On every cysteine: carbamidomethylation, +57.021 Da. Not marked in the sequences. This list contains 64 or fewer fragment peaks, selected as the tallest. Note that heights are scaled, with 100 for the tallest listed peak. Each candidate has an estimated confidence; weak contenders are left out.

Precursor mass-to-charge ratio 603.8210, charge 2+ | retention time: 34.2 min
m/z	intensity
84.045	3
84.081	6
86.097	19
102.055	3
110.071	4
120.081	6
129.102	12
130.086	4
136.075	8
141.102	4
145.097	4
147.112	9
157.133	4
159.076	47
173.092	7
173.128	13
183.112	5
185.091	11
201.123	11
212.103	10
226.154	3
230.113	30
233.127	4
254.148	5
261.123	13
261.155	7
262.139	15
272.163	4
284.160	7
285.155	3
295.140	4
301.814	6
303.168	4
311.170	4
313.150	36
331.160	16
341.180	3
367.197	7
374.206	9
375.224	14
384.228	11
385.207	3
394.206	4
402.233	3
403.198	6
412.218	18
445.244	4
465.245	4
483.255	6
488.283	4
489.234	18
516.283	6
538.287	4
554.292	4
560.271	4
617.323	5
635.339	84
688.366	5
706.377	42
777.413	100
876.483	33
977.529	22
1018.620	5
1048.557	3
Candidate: TGATVAAPYIDK, probability 0.99
Mass error: -1.5 ppm | Explained intensity: 84% | Backbone bonds with an ion: 10 of 11 | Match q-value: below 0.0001 | Protein match: Monooxygenase (SMACR_00546, A0A8S9A5L4) | Protein's organism: Sordaria macrospora | Observed mass: 1205.627 Da | Order taken from the database: T1-G2
Annotated peaks:
777.413 → y7
635.339 → y5
159.076 → b2
706.377 → y6
313.150 → b4-H2O
876.483 → y8
230.113 → b3
977.529 → y9
86.097 → imm L/I
489.234 → internal-PYID
412.218 → b5-H2O
331.160 → b4
262.139 → y2
375.224 → y3
261.123 → internal-PY
173.128 → internal-TV-CO
129.102 → y1-H2O
201.123 → internal-TV
212.103 → b3-H2O
374.206 → internal-PYI
147.112 → y1
136.075 → imm Y
173.092 → internal-AT
483.255 → b6-H2O
84.081 → imm K-NH3
403.198 → internal-AAPY
254.148 → internal-ATV-H2O
617.323 → y5-H2O
688.366 → y6-H2O
183.112 → internal-TV-H2O
233.127 → internal-PY-CO
538.287 → y4
272.163 → internal-ATV
130.086 → y1-NH3
303.168 → a4
554.292 → b7-H2O
145.097 → internal-AT-CO
445.244 → internal-APYI
1048.557 → y10

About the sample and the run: The specimen is from Sordaria macrospora. Conditions of this sample: strain: R19027 (wild type); genotype: wild type; genome: PRJNA391581; material: mycelium; time: 7 days; medium: BMM liquid medium; method: trypsin digestion, pH 8. Proteins were cut into peptides with trypsin.